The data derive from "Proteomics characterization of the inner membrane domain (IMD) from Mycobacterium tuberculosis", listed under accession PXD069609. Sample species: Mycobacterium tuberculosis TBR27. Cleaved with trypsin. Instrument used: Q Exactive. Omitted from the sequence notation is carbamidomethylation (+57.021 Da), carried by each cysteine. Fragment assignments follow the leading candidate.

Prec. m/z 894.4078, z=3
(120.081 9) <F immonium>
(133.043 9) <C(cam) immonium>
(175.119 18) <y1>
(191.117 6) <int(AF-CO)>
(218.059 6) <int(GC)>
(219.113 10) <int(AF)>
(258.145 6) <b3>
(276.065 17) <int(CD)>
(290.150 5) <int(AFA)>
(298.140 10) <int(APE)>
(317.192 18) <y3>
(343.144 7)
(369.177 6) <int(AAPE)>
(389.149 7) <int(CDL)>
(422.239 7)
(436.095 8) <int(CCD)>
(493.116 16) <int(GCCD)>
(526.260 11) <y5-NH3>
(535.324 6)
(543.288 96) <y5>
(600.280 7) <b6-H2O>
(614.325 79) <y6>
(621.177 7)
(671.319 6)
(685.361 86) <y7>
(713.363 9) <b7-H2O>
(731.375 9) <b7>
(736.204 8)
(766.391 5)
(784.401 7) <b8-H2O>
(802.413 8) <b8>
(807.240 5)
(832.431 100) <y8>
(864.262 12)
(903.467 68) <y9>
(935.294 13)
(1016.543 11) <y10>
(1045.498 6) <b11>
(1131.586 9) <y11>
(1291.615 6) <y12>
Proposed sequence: IGSLCSIAGADGAGCCDLAFAAPEAAR
Est. probability: 99%
Elemental formula: C110H177N33O39S3 | Theoretical neutral mass: 2680.2044 Da | Precursor error: -1.0 ppm | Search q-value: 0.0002 | Precursor neutral mass: 2680.202 Da